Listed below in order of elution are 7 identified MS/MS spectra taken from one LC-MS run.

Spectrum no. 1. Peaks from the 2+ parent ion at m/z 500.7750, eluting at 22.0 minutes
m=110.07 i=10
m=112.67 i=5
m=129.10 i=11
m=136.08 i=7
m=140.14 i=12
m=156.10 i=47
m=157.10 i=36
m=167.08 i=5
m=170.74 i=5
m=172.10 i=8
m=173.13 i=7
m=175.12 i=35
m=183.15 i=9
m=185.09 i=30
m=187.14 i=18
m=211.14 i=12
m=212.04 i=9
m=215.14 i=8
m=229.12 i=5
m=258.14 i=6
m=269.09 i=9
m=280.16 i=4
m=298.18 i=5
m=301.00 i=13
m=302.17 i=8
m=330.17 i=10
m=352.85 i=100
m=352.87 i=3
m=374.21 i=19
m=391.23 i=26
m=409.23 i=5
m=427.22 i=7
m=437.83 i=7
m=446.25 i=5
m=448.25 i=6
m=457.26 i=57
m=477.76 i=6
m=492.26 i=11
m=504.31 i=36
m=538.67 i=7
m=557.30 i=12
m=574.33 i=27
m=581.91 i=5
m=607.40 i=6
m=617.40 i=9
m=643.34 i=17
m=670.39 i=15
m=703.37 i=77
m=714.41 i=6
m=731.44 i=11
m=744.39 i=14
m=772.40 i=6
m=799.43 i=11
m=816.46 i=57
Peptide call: SPLEK[+72.0211]AQR 90%
Bonds covered: 6 of 7
Measured neutral mass: 999.535 Da
Peak assignments:
m=110.07 i=10 unknown
m=112.67 i=5 unknown
m=129.10 i=11 unknown
m=136.08 i=7 unknown
m=140.14 i=12 unknown
m=156.10 i=47 unknown
m=157.10 i=36 a2
m=167.08 i=5 b2-H2O
m=170.74 i=5 unknown
m=172.10 i=8 unknown
m=173.13 i=7 unknown
m=175.12 i=35 y1
m=183.15 i=9 int PL-CO
m=185.09 i=30 b2
m=187.14 i=18 unknown
m=211.14 i=12 int PL
m=212.04 i=9 unknown
m=215.14 i=8 unknown
m=229.12 i=5 unknown
m=258.14 i=6 unknown
m=269.09 i=9 unknown
m=280.16 i=4 b3-H2O
m=298.18 i=5 b3
m=301.00 i=13 unknown
m=302.17 i=8 int EK[+72.0211]-CO
m=330.17 i=10 int EK[+72.0211]
m=352.85 i=100 unknown
m=352.87 i=3 unknown
m=374.21 i=19 y3
m=391.23 i=26 unknown
m=409.23 i=5 unknown
m=427.22 i=7 b4
m=437.83 i=7 unknown
m=446.25 i=5 unknown
m=448.25 i=6 y7-H2O^2
m=457.26 i=57 y7^2
m=477.76 i=6 unknown
m=492.26 i=11 parent-NH3^2
m=504.31 i=36 unknown
m=538.67 i=7 unknown
m=557.30 i=12 y4-NH3
m=574.33 i=27 y4
m=581.91 i=5 unknown
m=607.40 i=6 unknown
m=617.40 i=9 unknown
m=643.34 i=17 unknown
m=670.39 i=15 unknown
m=703.37 i=77 y5
m=714.41 i=6 unknown
m=731.44 i=11 unknown
m=744.39 i=14 unknown
m=772.40 i=6 unknown
m=799.43 i=11 y6-NH3
m=816.46 i=57 y6

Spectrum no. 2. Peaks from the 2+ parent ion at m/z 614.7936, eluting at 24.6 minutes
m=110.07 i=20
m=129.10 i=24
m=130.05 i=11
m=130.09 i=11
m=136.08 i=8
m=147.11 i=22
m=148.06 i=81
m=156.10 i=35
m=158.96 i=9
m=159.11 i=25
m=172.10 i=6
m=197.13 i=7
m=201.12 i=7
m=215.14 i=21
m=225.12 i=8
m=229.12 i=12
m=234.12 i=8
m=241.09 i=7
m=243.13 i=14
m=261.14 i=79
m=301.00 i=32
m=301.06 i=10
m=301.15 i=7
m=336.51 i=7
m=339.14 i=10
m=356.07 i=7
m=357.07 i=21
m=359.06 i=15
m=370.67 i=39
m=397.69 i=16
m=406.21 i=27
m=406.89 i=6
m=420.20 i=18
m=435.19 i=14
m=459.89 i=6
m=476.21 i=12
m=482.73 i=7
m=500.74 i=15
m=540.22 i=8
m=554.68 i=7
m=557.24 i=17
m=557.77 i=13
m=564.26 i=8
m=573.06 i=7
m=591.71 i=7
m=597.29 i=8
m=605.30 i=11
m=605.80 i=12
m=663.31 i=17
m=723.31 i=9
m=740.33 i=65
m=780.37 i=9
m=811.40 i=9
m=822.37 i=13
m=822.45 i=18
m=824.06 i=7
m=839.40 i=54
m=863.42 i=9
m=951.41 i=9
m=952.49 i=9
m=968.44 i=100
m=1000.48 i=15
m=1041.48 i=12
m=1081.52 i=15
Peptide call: NSHSNK[+72.0211]VELE 90%
Bonds covered: 7 of 9
Protein: LOW QUALITY PROTEIN: vitellogenin (LOC113214498, A0A6J1T7S5)
Measured neutral mass: 1227.573 Da
Peak assignments:
m=110.07 i=20 H immonium
m=129.10 i=24 unknown
m=130.05 i=11 y1-H2O
m=130.09 i=11 unknown
m=136.08 i=8 unknown
m=147.11 i=22 unknown
m=148.06 i=81 y1
m=156.10 i=35 unknown
m=158.96 i=9 unknown
m=159.11 i=25 unknown
m=172.10 i=6 unknown
m=197.13 i=7 unknown
m=201.12 i=7 int VE-CO
m=215.14 i=21 unknown
m=225.12 i=8 unknown
m=229.12 i=12 int VE
m=234.12 i=8 unknown
m=241.09 i=7 unknown
m=243.13 i=14 y2-H2O
m=261.14 i=79 y2
m=301.00 i=32 unknown
m=301.06 i=10 unknown
m=301.15 i=7 unknown
m=336.51 i=7 unknown
m=339.14 i=10 b3
m=356.07 i=7 unknown
m=357.07 i=21 unknown
m=359.06 i=15 unknown
m=370.67 i=39 b6^2
m=397.69 i=16 unknown
m=406.21 i=27 unknown
m=406.89 i=6 unknown
m=420.20 i=18 b7^2
m=435.19 i=14 unknown
m=459.89 i=6 unknown
m=476.21 i=12 b8-NH3^2
m=482.73 i=7 unknown
m=500.74 i=15 unknown
m=540.22 i=8 b5
m=554.68 i=7 unknown
m=557.24 i=17 unknown
m=557.77 i=13 y9^2
m=564.26 i=8 unknown
m=573.06 i=7 unknown
m=591.71 i=7 unknown
m=597.29 i=8 unknown
m=605.30 i=11 unknown
m=605.80 i=12 unknown
m=663.31 i=17 unknown
m=723.31 i=9 b6-NH3
m=740.33 i=65 b6
m=780.37 i=9 unknown
m=811.40 i=9 a7
m=822.37 i=13 b7-NH3
m=822.45 i=18 unknown
m=824.06 i=7 unknown
m=839.40 i=54 b7
m=863.42 i=9 unknown
m=951.41 i=9 b8-NH3
m=952.49 i=9 unknown
m=968.44 i=100 b8
m=1000.48 i=15 unknown
m=1041.48 i=12 unknown
m=1081.52 i=15 b9

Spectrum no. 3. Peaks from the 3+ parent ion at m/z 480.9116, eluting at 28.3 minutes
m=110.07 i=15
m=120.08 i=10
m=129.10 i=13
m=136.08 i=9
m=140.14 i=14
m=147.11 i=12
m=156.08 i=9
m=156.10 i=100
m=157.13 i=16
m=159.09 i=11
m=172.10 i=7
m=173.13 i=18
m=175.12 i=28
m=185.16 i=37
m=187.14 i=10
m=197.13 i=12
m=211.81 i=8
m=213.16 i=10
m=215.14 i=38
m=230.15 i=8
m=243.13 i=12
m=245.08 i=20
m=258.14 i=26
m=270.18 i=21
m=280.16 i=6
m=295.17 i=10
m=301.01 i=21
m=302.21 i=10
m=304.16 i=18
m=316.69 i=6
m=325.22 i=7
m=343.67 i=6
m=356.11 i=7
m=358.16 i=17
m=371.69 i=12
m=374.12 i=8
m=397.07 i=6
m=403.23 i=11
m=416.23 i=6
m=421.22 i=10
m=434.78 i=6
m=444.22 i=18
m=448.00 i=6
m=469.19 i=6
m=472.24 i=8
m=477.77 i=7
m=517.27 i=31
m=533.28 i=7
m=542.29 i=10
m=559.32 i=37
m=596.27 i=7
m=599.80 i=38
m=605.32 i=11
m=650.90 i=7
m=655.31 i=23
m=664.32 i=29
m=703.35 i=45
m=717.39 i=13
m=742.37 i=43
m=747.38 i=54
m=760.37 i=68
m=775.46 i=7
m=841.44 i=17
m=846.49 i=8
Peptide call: LEDELVHEK[+72.0211]EK 90%
Bonds covered: 8 of 10
Measured neutral mass: 1439.713 Da
Peak assignments:
m=110.07 i=15 H immonium
m=120.08 i=10 unknown
m=129.10 i=13 y1-H2O
m=136.08 i=9 unknown
m=140.14 i=14 unknown
m=147.11 i=12 y1
m=156.08 i=9 unknown
m=156.10 i=100 unknown
m=157.13 i=16 unknown
m=159.09 i=11 unknown
m=172.10 i=7 unknown
m=173.13 i=18 unknown
m=175.12 i=28 unknown
m=185.16 i=37 unknown
m=187.14 i=10 unknown
m=197.13 i=12 unknown
m=211.81 i=8 unknown
m=213.16 i=10 unknown
m=215.14 i=38 a2
m=230.15 i=8 unknown
m=243.13 i=12 b2
m=245.08 i=20 unknown
m=258.14 i=26 y2-H2O
m=270.18 i=21 unknown
m=280.16 i=6 unknown
m=295.17 i=10 unknown
m=301.01 i=21 unknown
m=302.21 i=10 unknown
m=304.16 i=18 unknown
m=316.69 i=6 unknown
m=325.22 i=7 unknown
m=343.67 i=6 unknown
m=356.11 i=7 int EDE-H2O
m=358.16 i=17 b3
m=371.69 i=12 y5^2
m=374.12 i=8 int EDE
m=397.07 i=6 unknown
m=403.23 i=11 unknown
m=416.23 i=6 unknown
m=421.22 i=10 y6^2
m=434.78 i=6 unknown
m=444.22 i=18 unknown
m=448.00 i=6 unknown
m=469.19 i=6 b4-H2O
m=472.24 i=8 unknown
m=477.77 i=7 y7^2
m=517.27 i=31 unknown
m=533.28 i=7 y8-H2O^2
m=542.29 i=10 y8^2
m=559.32 i=37 unknown
m=596.27 i=7 int HEK[+72.0211]E
m=599.80 i=38 y9^2
m=605.32 i=11 y4
m=650.90 i=7 unknown
m=655.31 i=23 y10-H2O^2
m=664.32 i=29 y10^2
m=703.35 i=45 unknown
m=717.39 i=13 unknown
m=742.37 i=43 y5
m=747.38 i=54 unknown
m=760.37 i=68 unknown
m=775.46 i=7 unknown
m=841.44 i=17 y6
m=846.49 i=8 unknown

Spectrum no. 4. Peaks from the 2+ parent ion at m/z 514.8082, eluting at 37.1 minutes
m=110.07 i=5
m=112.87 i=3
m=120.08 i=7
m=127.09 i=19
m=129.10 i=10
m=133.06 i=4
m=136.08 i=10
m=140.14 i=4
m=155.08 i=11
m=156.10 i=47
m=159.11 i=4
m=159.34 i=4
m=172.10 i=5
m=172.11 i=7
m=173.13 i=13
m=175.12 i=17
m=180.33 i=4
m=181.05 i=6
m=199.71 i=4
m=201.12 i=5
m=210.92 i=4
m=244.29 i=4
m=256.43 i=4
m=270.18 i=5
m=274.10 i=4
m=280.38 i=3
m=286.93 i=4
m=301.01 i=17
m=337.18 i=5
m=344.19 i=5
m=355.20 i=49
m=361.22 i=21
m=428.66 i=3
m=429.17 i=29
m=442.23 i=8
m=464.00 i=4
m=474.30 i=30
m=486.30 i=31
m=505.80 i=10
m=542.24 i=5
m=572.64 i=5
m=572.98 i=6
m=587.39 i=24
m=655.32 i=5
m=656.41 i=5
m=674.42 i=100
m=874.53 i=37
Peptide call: GPK[+72.0211]SIISVR 90%
Bonds covered: 7 of 8
Measured neutral mass: 1027.602 Da
Peak assignments:
m=110.07 i=5 unknown
m=112.87 i=3 unknown
m=120.08 i=7 unknown
m=127.09 i=19 a2
m=129.10 i=10 unknown
m=133.06 i=4 unknown
m=136.08 i=10 unknown
m=140.14 i=4 unknown
m=155.08 i=11 b2
m=156.10 i=47 unknown
m=159.11 i=4 unknown
m=159.34 i=4 unknown
m=172.10 i=5 unknown
m=172.11 i=7 unknown
m=173.13 i=13 int SI-CO
m=175.12 i=17 y1
m=180.33 i=4 unknown
m=181.05 i=6 unknown
m=199.71 i=4 unknown
m=201.12 i=5 int SI
m=210.92 i=4 unknown
m=244.29 i=4 unknown
m=256.43 i=4 unknown
m=270.18 i=5 unknown
m=274.10 i=4 unknown
m=280.38 i=3 unknown
m=286.93 i=4 unknown
m=301.01 i=17 unknown
m=337.18 i=5 b3-H2O
m=344.19 i=5 y3-NH3
m=355.20 i=49 b3
m=361.22 i=21 y3
m=428.66 i=3 unknown
m=429.17 i=29 unknown
m=442.23 i=8 b4
m=464.00 i=4 unknown
m=474.30 i=30 y4
m=486.30 i=31 y8^2
m=505.80 i=10 parent-H2O^2
m=542.24 i=5 unknown
m=572.64 i=5 unknown
m=572.98 i=6 unknown
m=587.39 i=24 y5
m=655.32 i=5 unknown
m=656.41 i=5 y6-H2O
m=674.42 i=100 y6
m=874.53 i=37 y7

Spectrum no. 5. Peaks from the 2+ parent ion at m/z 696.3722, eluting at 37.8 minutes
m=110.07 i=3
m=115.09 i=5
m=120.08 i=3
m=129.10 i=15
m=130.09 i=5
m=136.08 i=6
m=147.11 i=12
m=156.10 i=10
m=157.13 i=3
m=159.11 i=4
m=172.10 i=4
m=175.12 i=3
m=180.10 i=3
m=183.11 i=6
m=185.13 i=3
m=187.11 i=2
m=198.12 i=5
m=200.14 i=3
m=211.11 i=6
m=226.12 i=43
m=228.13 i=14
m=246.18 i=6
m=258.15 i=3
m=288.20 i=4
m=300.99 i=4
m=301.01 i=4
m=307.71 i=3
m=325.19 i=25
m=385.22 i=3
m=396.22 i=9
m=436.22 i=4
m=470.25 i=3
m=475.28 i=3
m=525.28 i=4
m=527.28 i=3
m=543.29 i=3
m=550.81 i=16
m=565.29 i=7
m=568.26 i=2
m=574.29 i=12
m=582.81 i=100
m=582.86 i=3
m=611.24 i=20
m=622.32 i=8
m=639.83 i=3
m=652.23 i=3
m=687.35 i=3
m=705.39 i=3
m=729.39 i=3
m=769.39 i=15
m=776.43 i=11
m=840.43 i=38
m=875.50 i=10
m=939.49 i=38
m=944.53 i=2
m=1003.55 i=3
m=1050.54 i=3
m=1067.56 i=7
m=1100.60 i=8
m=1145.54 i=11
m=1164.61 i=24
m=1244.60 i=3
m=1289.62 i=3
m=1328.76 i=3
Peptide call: LNPQVAFM[+15.9949]K[+72.0211]QK 90%
Bonds covered: 9 of 10
Measured neutral mass: 1390.730 Da
Peak assignments:
m=110.07 i=3 unknown
m=115.09 i=5 unknown
m=120.08 i=3 F immonium
m=129.10 i=15 y1-H2O
m=130.09 i=5 y1-NH3
m=136.08 i=6 unknown
m=147.11 i=12 y1
m=156.10 i=10 unknown
m=157.13 i=3 unknown
m=159.11 i=4 unknown
m=172.10 i=4 unknown
m=175.12 i=3 unknown
m=180.10 i=3 unknown
m=183.11 i=6 unknown
m=185.13 i=3 unknown
m=187.11 i=2 unknown
m=198.12 i=5 int PQ-CO
m=200.14 i=3 a2
m=211.11 i=6 b2-NH3
m=226.12 i=43 int PQ
m=228.13 i=14 b2
m=246.18 i=6 unknown
m=258.15 i=3 y2-NH3
m=288.20 i=4 unknown
m=300.99 i=4 unknown
m=301.01 i=4 unknown
m=307.71 i=3 unknown
m=325.19 i=25 b3
m=385.22 i=3 unknown
m=396.22 i=9 int PQVA
m=436.22 i=4 b4-NH3
m=470.25 i=3 y7^2
m=475.28 i=3 y3
m=525.28 i=4 unknown
m=527.28 i=3 unknown
m=543.29 i=3 int PQVAF
m=550.81 i=16 y9-CH4SO^2
m=565.29 i=7 unknown
m=568.26 i=2 unknown
m=574.29 i=12 y9-NH3^2
m=582.81 i=100 y9^2
m=582.86 i=3 unknown
m=611.24 i=20 unknown
m=622.32 i=8 y4
m=639.83 i=3 y10^2
m=652.23 i=3 unknown
m=687.35 i=3 unknown
m=705.39 i=3 y5-CH4SO
m=729.39 i=3 unknown
m=769.39 i=15 y5
m=776.43 i=11 y6-CH4SO
m=840.43 i=38 y6
m=875.50 i=10 y7-CH4SO
m=939.49 i=38 y7
m=944.53 i=2 unknown
m=1003.55 i=3 y8-CH4SO
m=1050.54 i=3 unknown
m=1067.56 i=7 y8
m=1100.60 i=8 unknown
m=1145.54 i=11 unknown
m=1164.61 i=24 y9
m=1244.60 i=3 unknown
m=1289.62 i=3 unknown
m=1328.76 i=3 unknown

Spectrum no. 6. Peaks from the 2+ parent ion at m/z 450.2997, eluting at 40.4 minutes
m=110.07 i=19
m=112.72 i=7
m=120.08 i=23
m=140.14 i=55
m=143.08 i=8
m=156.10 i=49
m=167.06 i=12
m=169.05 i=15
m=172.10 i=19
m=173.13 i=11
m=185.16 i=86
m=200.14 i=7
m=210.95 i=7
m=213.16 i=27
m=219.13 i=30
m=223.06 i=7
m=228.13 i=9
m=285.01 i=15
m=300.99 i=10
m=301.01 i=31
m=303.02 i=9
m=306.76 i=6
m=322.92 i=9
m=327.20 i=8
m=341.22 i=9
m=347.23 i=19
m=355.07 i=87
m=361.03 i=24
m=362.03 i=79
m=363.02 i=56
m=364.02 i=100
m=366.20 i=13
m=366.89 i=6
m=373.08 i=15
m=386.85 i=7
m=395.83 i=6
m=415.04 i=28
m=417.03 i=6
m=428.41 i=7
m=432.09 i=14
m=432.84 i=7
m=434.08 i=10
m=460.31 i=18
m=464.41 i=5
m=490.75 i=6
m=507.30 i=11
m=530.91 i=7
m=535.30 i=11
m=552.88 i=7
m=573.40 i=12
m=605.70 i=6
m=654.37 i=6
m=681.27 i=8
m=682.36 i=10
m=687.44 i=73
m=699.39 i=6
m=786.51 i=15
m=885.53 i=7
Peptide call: LVNLLKK[+72.0211] 85%
Bonds covered: 6 of 6
Measured neutral mass: 898.585 Da
Peak assignments:
m=110.07 i=19 unknown
m=112.72 i=7 unknown
m=120.08 i=23 unknown
m=140.14 i=55 unknown
m=143.08 i=8 unknown
m=156.10 i=49 unknown
m=167.06 i=12 unknown
m=169.05 i=15 unknown
m=172.10 i=19 unknown
m=173.13 i=11 unknown
m=185.16 i=86 a2
m=200.14 i=7 unknown
m=210.95 i=7 unknown
m=213.16 i=27 b2
m=219.13 i=30 y1
m=223.06 i=7 unknown
m=228.13 i=9 unknown
m=285.01 i=15 unknown
m=300.99 i=10 unknown
m=301.01 i=31 unknown
m=303.02 i=9 unknown
m=306.76 i=6 unknown
m=322.92 i=9 unknown
m=327.20 i=8 b3
m=341.22 i=9 int NLL
m=347.23 i=19 y2
m=355.07 i=87 unknown
m=361.03 i=24 unknown
m=362.03 i=79 unknown
m=363.02 i=56 unknown
m=364.02 i=100 unknown
m=366.20 i=13 unknown
m=366.89 i=6 unknown
m=373.08 i=15 unknown
m=386.85 i=7 unknown
m=395.83 i=6 unknown
m=415.04 i=28 unknown
m=417.03 i=6 unknown
m=428.41 i=7 unknown
m=432.09 i=14 unknown
m=432.84 i=7 unknown
m=434.08 i=10 unknown
m=460.31 i=18 y3
m=464.41 i=5 unknown
m=490.75 i=6 unknown
m=507.30 i=11 unknown
m=530.91 i=7 unknown
m=535.30 i=11 unknown
m=552.88 i=7 unknown
m=573.40 i=12 y4
m=605.70 i=6 unknown
m=654.37 i=6 unknown
m=681.27 i=8 unknown
m=682.36 i=10 unknown
m=687.44 i=73 y5
m=699.39 i=6 unknown
m=786.51 i=15 y6
m=885.53 i=7 unknown

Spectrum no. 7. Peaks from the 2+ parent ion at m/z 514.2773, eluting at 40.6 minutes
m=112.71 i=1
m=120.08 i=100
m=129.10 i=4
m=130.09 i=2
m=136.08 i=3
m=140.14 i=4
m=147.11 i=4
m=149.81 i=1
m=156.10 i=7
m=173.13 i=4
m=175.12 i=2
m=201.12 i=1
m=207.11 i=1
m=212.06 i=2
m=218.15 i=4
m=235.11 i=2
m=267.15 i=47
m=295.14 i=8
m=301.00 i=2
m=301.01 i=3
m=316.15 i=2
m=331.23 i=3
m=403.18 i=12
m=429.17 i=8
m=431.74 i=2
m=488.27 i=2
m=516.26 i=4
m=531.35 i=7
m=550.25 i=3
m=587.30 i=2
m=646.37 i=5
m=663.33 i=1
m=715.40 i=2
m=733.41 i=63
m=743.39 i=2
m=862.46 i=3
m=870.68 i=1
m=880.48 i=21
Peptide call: FFSDK[+72.0211]IAK 90%
Bonds covered: 7 of 7
Protein: Kappa-casein (CSN3, P02668)
Measured neutral mass: 1026.540 Da
Peak assignments:
m=112.71 i=1 unknown
m=120.08 i=100 F immonium
m=129.10 i=4 y1-H2O
m=130.09 i=2 y1-NH3
m=136.08 i=3 unknown
m=140.14 i=4 unknown
m=147.11 i=4 y1
m=149.81 i=1 unknown
m=156.10 i=7 unknown
m=173.13 i=4 unknown
m=175.12 i=2 unknown
m=201.12 i=1 y2-NH3
m=207.11 i=1 int FS-CO
m=212.06 i=2 unknown
m=218.15 i=4 y2
m=235.11 i=2 int FS
m=267.15 i=47 a2
m=295.14 i=8 b2
m=301.00 i=2 unknown
m=301.01 i=3 unknown
m=316.15 i=2 int DK[+72.0211]
m=331.23 i=3 y3
m=403.18 i=12 int SDK[+72.0211]
m=429.17 i=8 unknown
m=431.74 i=2 y7-H2O^2
m=488.27 i=2 unknown
m=516.26 i=4 int SDK[+72.0211]I
m=531.35 i=7 y4
m=550.25 i=3 int FSDK[+72.0211]
m=587.30 i=2 unknown
m=646.37 i=5 y5
m=663.33 i=1 unknown
m=715.40 i=2 y6-H2O
m=733.41 i=63 y6
m=743.39 i=2 unknown
m=862.46 i=3 y7-H2O
m=870.68 i=1 unknown
m=880.48 i=21 y7

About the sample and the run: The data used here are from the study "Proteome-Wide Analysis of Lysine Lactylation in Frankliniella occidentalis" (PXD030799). Sampled organism(s): Frankliniella sp. BIOUG14947-G11. Conditions of this sample: material: whole insect; extract: anti-lactyllysine immunoaffinity enrichment. Proteins were cut into peptides with trypsin. Setup: Q Exactive HF, HCD.